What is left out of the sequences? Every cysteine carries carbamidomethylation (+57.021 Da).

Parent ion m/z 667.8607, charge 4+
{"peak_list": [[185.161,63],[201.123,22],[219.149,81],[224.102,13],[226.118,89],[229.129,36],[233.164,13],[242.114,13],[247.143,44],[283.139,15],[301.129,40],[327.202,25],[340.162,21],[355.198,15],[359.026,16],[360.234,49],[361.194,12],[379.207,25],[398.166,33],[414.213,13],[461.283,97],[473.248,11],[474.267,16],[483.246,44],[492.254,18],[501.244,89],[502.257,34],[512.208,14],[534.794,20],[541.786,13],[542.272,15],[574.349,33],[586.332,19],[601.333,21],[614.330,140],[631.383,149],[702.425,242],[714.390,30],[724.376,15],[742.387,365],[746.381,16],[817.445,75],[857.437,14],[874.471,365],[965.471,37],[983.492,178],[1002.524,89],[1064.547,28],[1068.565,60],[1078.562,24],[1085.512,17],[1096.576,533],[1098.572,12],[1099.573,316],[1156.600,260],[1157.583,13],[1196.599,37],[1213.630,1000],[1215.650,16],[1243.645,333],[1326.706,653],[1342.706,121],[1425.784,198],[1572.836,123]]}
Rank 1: TVYHIQPSGLFVIGGPQGDAGLTGRK
Match confidence: 0.99
Alternative assignments: nothing close
Modified residues: none | Formula: C120H190N34O35 | Matched intensity: 94% | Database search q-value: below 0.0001 | Protein: S-adenosylmethionine synthase (SMACR_04316, A0A8S8ZY57) | Residues: 239-264 | Taxon: Sordaria macrospora | Precursor neutral mass: 2667.414 Da
Ions assigned: 201.123 is b2+, 219.149 is internal FV-CO, 224.102 is internal PSG-H2O, 226.118 is internal QP, 242.114 is internal PSG, 247.143 is internal FV, 283.139 is internal GPQ, 301.129 is internal YH, 327.202 is internal VIGG, 340.162 is internal GGPQ, 355.198 is internal PSGL, 360.234 is y3+, 379.207 is internal HIQ, 398.166 is internal PQGD, 414.213 is internal YHI, 461.283 is y4+, 473.248 is a4+, 483.246 is b9-H2O++, 492.254 is b9++, 501.244 is b4+, 541.786 is y11-NH3++, 542.272 is internal YHIQ, 586.332 is a5+, 601.333 is internal PSGLFV, 614.330 is b5+, 631.383 is y6+, 702.425 is y7+, 714.390 is a6+, 724.376 is b6-H2O+, 742.387 is b6+, 817.445 is y8+, 857.437 is y9-NH3+, 874.471 is y9+, 965.471 is b9-H2O+, 983.492 is b9+, 1002.524 is y10+, 1078.562 is b10-H2O+, 1096.576 is b10+, 1099.573 is y11+, 1156.600 is y12+, 1196.599 is y13-NH3+, 1213.630 is y13+, 1215.650 is a11+, 1243.645 is b11+, 1326.706 is y14+, 1342.706 is b12+, 1425.784 is y15+, 1572.836 is y16+

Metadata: The origin of the sample is Sordaria macrospora. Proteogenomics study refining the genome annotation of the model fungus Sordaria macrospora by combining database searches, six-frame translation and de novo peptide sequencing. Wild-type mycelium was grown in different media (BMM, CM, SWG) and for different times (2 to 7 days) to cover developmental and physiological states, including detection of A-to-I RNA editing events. Recorded for this sample: strain: R19027 (wild type); genotype: wild type; genome: PRJNA391581; material: mycelium; time: 7 days; medium: BMM liquid medium; method: trypsin digestion, pH 8. enzyme=trypsin.